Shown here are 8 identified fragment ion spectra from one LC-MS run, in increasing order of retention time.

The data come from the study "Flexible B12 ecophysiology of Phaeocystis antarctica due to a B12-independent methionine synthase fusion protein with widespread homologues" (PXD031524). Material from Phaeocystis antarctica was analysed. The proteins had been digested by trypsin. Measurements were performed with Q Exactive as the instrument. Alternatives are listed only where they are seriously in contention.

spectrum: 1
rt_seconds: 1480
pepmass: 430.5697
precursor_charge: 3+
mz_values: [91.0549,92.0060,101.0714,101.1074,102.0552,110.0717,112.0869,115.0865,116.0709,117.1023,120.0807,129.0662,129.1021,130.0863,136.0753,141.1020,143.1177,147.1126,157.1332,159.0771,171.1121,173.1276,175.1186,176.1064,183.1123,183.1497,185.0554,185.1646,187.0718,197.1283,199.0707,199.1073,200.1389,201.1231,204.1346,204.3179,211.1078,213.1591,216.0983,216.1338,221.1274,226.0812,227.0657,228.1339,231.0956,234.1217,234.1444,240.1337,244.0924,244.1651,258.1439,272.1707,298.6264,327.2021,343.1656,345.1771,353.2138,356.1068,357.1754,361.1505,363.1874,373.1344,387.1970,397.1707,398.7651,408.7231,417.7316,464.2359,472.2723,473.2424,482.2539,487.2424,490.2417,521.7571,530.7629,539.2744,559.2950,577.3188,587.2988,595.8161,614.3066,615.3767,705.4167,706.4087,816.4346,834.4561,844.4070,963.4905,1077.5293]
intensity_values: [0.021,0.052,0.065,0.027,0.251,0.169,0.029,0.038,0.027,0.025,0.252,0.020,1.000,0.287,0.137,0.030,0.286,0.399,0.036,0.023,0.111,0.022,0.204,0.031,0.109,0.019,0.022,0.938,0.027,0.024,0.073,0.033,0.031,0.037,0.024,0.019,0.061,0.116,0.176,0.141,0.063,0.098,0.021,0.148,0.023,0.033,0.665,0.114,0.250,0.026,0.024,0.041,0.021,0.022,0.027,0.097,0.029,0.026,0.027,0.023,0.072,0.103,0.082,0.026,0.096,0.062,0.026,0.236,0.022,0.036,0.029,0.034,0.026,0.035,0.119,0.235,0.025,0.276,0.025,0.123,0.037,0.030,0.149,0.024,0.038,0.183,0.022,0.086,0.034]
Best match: VINEEKLTESK
Probability correct: 0.99
Source protein: ATP synthase subunit beta (atpB, G9FI98)
Position in protein: 205-215
Order not fixed by the main ion series: none
Labelled peaks: {"K immonium": 101.1074, "E immonium": 102.0552, "y1-H2O": 129.1021, "y1-NH3": 130.0863, "y1": 147.1126, "a2": 185.1646, "IN-CO internal": 200.1389, "b2": 213.1591, "NE-CO internal": 216.0983, "y2-H2O": 216.1338, "NE-H2O internal": 226.0812, "IN internal": 228.1339, "TE internal": 231.0956, "y2": 234.1444, "EK-H2O internal": 240.1337, "NE internal": 244.0924, "EK internal": 258.1439, "b3": 327.2021, "y3-H2O": 345.1771, "y6^2": 353.2138, "INE internal": 357.1754, "y3": 363.1874, "NEE internal": 373.1344, "y7-H2O^2": 408.7231, "y7^2": 417.7316, "y4": 464.2359, "y8-H2O^2": 473.2424, "y8^2": 482.2539, "y9-NH3^2": 530.7629, "y9^2": 539.2744, "y5": 577.3188, "y10-NH3^2": 587.2988, "y10^2": 595.8161, "y6": 705.4167, "y7": 834.4561, "y8": 963.4905}

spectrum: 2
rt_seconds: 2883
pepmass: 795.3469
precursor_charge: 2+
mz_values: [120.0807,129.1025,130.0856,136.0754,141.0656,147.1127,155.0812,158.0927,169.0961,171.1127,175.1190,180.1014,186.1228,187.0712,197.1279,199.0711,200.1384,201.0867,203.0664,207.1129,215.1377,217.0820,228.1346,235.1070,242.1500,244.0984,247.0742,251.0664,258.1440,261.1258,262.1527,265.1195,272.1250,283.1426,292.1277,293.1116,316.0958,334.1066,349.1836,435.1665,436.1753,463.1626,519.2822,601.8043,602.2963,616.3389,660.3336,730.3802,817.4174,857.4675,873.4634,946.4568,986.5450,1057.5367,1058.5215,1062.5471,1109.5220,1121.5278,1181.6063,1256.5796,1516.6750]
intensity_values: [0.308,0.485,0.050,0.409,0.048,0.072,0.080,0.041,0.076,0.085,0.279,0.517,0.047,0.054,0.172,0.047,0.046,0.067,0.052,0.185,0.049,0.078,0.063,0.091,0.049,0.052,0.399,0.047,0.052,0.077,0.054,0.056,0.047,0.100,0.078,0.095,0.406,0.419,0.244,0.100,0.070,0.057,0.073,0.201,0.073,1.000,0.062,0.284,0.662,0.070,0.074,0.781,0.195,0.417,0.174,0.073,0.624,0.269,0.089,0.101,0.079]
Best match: MDSFYESNPGLSSR
Probability correct: 0.99
Source protein: CbbX (cbbX, G9FI56)
Position in protein: 175-188
Order not fixed by the main ion series: M1-D2, G10-L11
Labelled peaks: {"F immonium": 120.0807, "Y immonium": 136.0754, "PG internal": 155.0812, "y1-NH3": 158.0927, "GL internal": 171.1127, "y1": 175.1190, "ES-H2O internal": 199.0711, "DS internal": 203.0664, "SF-CO internal": 207.1129, "ES internal": 217.0820, "SF internal": 235.1070, "b2": 247.0742, "GLS internal": 258.1440, "y2": 262.1527, "YE-CO internal": 265.1195, "YE internal": 293.1116, "b3-H2O": 316.0958, "b3": 334.1066, "y3": 349.1836, "b4-H2O": 463.1626, "y5": 519.2822, "y6": 616.3389, "y7": 730.3802, "y8": 817.4174, "y9": 946.4568, "y10": 1109.5220, "y11": 1256.5796}

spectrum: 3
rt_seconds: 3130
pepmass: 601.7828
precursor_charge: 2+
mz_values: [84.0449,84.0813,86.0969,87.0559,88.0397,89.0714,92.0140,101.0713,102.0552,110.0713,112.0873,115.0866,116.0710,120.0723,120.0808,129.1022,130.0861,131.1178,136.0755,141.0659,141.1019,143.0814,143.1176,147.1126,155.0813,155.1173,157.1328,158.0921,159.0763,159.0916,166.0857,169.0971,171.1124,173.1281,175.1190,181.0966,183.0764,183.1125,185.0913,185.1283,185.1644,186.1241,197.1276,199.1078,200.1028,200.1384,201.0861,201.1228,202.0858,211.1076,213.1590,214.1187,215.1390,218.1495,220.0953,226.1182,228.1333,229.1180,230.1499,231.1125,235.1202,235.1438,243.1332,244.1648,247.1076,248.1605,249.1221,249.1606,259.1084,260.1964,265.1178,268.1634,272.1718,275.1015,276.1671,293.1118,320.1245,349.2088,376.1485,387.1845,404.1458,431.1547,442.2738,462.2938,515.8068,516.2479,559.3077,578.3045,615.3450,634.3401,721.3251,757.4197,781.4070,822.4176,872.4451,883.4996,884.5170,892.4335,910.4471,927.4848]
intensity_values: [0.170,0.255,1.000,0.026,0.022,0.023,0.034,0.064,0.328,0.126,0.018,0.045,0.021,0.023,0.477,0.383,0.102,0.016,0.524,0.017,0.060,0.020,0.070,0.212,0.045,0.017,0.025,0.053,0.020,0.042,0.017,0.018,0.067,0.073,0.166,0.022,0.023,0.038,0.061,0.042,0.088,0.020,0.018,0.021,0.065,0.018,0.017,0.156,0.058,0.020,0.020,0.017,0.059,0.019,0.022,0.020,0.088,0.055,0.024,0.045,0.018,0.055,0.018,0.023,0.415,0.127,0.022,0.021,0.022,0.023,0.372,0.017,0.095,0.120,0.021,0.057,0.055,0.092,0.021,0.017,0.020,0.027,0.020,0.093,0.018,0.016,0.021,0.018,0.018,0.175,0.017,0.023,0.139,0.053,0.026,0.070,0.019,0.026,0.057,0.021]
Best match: EYEFGDLTTK
Probability correct: 0.99
Source protein: Uncharacterized protein (PANT1444_LOCUS10018, A0A7S0EKL7)
Position in protein: 257-266
Order not fixed by the main ion series: E1-Y2, G5-D6
Labelled peaks: {"E-H2O immonium": 84.0449, "K-NH3 immonium": 84.0813, "L/I immonium": 86.0969, "D immonium": 88.0397, "a1": 102.0552, "F immonium": 120.0808, "y1-H2O": 129.1022, "y1-NH3": 130.0861, "Y immonium": 136.0755, "y1": 147.1126, "LT-H2O internal": 197.1276, "DL-CO internal": 201.1228, "LT internal": 215.1390, "DL internal": 229.1180, "y2-H2O": 230.1499, "y2": 248.1605, "a2": 265.1178, "b2-H2O": 275.1015, "b2": 293.1118, "FGD internal": 320.1245, "y3": 349.2088, "GDLT internal": 387.1845, "b3-H2O": 404.1458, "y4": 462.2938, "y5-H2O": 559.3077, "y6": 634.3401, "y7": 781.4070, "y8-H2O": 892.4335, "y8": 910.4471}

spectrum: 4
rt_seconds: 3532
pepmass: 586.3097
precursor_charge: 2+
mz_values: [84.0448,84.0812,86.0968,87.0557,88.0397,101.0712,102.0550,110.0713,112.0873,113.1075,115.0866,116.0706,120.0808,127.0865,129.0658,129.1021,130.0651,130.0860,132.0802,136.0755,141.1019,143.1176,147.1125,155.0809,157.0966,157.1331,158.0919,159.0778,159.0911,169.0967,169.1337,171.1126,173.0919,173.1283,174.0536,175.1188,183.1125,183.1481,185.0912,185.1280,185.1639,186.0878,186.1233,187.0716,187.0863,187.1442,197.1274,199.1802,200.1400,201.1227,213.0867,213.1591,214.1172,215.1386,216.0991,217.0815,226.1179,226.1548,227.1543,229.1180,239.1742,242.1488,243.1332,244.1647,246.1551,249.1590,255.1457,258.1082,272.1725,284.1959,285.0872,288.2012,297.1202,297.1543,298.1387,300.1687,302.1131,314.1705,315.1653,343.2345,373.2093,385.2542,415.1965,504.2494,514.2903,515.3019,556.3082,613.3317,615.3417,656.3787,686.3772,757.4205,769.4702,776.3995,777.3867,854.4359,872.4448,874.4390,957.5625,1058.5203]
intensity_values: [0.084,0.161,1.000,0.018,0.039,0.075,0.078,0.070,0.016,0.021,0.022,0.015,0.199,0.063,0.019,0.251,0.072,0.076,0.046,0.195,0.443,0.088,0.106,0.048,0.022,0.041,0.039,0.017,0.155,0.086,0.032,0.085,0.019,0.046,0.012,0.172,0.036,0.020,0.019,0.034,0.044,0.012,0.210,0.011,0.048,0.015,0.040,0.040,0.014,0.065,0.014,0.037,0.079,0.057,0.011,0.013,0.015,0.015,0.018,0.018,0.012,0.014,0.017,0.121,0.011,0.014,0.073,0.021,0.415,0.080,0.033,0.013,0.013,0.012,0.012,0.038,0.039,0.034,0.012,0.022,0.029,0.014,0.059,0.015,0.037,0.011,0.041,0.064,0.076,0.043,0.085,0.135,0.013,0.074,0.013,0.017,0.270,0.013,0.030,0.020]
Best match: LWDAATLEPR
Probability correct: 0.99
Source protein: Anaphase-promoting complex subunit 4 WD40 domain-containing protein (PANT1444_LOCUS3719, A0A7S0E4G5)
Position in protein: 238-247
Order not fixed by the main ion series: L7-E8
Labelled peaks: {"E-H2O immonium": 84.0448, "L/I immonium": 86.0968, "D immonium": 88.0397, "E immonium": 102.0550, "R-NH3 immonium": 112.0873, "y1-NH3": 158.0919, "W immonium": 159.0911, "y1": 175.1188, "y2-NH3": 255.1457, "DAA internal": 258.1082, "y2": 272.1725, "b2": 300.1687, "b3": 415.1965, "y4": 514.2903, "y5": 615.3417, "y6": 686.3772, "y7": 757.4205, "y8-H2O": 854.4359, "y8": 872.4448, "y9": 1058.5203}

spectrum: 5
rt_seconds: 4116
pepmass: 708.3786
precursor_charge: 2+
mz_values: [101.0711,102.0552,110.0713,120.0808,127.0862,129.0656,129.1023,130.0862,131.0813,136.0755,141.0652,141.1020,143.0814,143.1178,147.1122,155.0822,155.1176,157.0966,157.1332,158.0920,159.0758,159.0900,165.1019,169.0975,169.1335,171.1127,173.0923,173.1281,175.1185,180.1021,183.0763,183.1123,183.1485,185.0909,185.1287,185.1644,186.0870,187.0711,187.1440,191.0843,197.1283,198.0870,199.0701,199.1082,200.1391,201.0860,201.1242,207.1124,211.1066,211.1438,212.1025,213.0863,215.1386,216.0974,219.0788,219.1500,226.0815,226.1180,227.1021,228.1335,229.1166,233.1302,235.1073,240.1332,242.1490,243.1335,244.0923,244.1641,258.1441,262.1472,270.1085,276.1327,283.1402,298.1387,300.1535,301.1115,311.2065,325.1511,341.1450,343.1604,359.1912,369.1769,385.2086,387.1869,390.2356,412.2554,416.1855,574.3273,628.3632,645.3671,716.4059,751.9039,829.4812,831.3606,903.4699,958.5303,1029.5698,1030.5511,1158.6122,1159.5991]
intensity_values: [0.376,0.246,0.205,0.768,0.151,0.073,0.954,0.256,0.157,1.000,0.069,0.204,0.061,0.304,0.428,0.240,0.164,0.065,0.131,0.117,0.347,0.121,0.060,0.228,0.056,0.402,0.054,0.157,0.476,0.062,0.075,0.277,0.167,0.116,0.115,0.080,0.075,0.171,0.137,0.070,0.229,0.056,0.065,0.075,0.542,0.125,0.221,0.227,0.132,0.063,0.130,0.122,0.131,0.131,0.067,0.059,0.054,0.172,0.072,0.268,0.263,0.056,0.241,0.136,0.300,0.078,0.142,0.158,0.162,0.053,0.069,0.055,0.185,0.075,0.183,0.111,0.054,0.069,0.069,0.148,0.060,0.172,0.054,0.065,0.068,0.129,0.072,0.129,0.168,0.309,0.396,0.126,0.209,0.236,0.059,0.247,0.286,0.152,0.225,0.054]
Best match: SAVEAELAAIQASR
Probability correct: 0.99
Source protein: Uncharacterized protein (PANT1444_LOCUS19969, A0A7S0I339)
Position in protein: 113-126
Order not fixed by the main ion series: S1-A2, I10-A12
Labelled peaks: {"Q immonium": 101.0711, "E immonium": 102.0552, "a2": 131.0813, "b2-H2O": 141.0652, "y1-NH3": 158.0920, "b2": 159.0758, "y1": 175.1185, "b3-H2O": 240.1332, "b3": 258.1441, "y2": 262.1472, "a4": 359.1912, "b4-H2O": 369.1769, "b4": 387.1869, "y5": 574.3273, "y6": 645.3671, "y7": 716.4059, "y8": 829.4812, "y9": 958.5303, "y10": 1029.5698, "y11": 1158.6122}

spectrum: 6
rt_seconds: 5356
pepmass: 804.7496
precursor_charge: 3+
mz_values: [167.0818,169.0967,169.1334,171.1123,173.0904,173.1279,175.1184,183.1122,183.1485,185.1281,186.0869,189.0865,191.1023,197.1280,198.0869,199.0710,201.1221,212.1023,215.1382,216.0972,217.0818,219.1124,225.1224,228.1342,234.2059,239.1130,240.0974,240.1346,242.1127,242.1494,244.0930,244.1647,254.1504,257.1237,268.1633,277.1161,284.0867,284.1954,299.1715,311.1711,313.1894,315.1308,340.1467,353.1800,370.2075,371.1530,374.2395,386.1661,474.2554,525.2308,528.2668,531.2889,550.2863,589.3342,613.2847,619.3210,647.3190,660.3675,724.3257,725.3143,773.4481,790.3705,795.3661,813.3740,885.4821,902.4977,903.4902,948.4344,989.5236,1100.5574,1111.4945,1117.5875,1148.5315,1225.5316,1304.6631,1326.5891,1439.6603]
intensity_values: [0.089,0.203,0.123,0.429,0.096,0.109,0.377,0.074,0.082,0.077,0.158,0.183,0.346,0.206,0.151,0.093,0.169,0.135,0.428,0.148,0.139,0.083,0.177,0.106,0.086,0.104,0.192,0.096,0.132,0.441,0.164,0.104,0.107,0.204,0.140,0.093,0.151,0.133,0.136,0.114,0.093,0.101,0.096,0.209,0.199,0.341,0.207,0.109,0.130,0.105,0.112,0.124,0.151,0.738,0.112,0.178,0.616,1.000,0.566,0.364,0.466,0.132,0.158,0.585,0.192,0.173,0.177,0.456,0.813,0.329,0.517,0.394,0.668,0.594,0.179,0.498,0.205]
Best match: ELGQDQAAIQQLQSELASQNLK
Probability correct: 0.90
Source protein: Uncharacterized protein (PANT1444_LOCUS20962, A0A7S0NGL9)
Position in protein: 46-67
Order not fixed by the main ion series: E1-A8, I9-L12, S18-Q19, N20-K22
Labelled peaks: {"a2": 215.1382, "b2-H2O": 225.1224, "LGQ internal": 299.1715, "AIQ internal": 313.1894, "DQA internal": 315.1308, "IQQ internal": 370.2075, "y3": 374.2395, "DQAA internal": 386.1661, "b5-H2O": 525.2308, "y10-H2O^2": 550.2863, "y5": 589.3342, "y6": 660.3675, "b7-H2O": 724.3257, "b7-NH3": 725.3143, "y7": 773.4481, "b8-H2O": 795.3661, "b8": 813.3740, "y8-NH3": 885.4821, "y8": 902.4977, "y9": 989.5236, "y10-NH3": 1100.5574, "y10": 1117.5875}

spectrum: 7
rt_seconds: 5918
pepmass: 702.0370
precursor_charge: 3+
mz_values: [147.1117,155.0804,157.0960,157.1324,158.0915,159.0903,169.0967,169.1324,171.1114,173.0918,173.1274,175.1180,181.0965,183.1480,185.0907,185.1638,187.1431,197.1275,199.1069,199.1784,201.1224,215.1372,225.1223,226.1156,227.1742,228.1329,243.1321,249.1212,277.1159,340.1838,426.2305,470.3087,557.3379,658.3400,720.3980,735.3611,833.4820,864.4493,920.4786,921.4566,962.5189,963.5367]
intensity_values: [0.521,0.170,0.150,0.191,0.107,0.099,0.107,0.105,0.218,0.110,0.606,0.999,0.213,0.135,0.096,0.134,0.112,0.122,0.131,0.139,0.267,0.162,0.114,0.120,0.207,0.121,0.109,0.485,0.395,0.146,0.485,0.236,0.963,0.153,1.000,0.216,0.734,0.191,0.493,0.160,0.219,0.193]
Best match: FEPTLNPTELELYSPVVR
Probability correct: 0.90
Order not fixed by the main ion series: F1-E2, P3-L10, P15-V17
Labelled peaks: {"SP-CO internal": 157.0960, "y1-NH3": 158.0915, "PV-CO internal": 169.1324, "PT-CO internal": 171.1114, "y1": 175.1180, "PT-H2O internal": 181.0965, "SP internal": 185.0907, "TL-CO internal": 187.1431, "PV internal": 197.1275, "PT internal": 199.1069, "TL internal": 215.1372, "EL-H2O internal": 225.1223, "LN internal": 228.1329, "EL internal": 243.1321, "a2": 249.1212, "b2": 277.1159, "PTLN internal": 426.2305, "y4": 470.3087, "y5": 557.3379, "y6": 720.3980, "y7": 833.4820, "y8": 962.5189}

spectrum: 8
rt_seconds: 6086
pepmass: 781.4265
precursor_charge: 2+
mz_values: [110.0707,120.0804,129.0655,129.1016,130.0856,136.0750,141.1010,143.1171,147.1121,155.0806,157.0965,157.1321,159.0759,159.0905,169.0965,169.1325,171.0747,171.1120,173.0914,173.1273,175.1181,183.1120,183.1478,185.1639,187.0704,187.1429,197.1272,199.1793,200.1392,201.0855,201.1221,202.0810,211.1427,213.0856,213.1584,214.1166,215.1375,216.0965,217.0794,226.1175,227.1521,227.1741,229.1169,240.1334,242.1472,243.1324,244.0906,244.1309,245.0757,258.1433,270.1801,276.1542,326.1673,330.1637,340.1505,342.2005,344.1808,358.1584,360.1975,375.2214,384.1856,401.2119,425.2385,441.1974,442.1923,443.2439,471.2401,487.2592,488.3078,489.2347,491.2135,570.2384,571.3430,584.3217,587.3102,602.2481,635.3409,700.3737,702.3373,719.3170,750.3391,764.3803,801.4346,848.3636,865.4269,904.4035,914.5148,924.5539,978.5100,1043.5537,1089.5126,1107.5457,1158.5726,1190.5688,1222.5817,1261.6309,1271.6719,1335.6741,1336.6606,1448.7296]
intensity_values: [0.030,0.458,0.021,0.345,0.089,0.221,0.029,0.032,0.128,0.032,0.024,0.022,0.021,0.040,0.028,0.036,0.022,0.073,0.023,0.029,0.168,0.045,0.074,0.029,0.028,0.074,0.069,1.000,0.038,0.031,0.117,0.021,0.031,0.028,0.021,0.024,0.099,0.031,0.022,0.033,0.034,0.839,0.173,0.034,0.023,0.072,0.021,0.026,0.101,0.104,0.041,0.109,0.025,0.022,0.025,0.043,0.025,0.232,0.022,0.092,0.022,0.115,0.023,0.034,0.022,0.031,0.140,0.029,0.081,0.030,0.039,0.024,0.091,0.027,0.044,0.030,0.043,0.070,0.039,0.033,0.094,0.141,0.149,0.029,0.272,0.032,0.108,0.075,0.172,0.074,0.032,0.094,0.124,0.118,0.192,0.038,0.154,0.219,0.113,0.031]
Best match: ILLDELTEM[Oxidation]LVEK
Probability correct: 0.99
Source protein: Peptidase M41 domain-containing protein (PANT1444_LOCUS16441, A0A6T7TIZ0)
Position in protein: 134-146
Order not fixed by the main ion series: none
Labelled peaks: {"y1-H2O": 129.1016, "y1-NH3": 130.0856, "y1": 147.1121, "LV-CO internal": 185.1639, "LT-CO internal": 187.1429, "LT-H2O internal": 197.1272, "a2": 199.1793, "LD-CO internal": 201.1221, "LV internal": 213.1584, "LT internal": 215.1375, "DE-CO internal": 217.0794, "b2": 227.1741, "LD internal": 229.1169, "EL internal": 243.1324, "DE internal": 245.0757, "y2-H2O": 258.1433, "y2": 276.1542, "ELT-H2O internal": 326.1673, "LDE-H2O internal": 340.1505, "LLD internal": 342.2005, "ELT internal": 344.1808, "LDE internal": 358.1584, "y3": 375.2214, "LLDE internal": 471.2401, "y4": 488.3078, "EM[Oxidation]LV internal": 489.2347, "LTEM[Oxidation] internal": 491.2135, "y5-CH4SO": 571.3430, "b5": 584.3217, "y5": 635.3409, "y6": 764.3803, "y7-CH4SO": 801.4346, "y7": 865.4269, "y8-CH4SO": 914.5148, "y8": 978.5100, "y9-CH4SO": 1043.5537, "y9": 1107.5457, "y10": 1222.5817, "y11-CH4SO": 1271.6719, "y11": 1335.6741}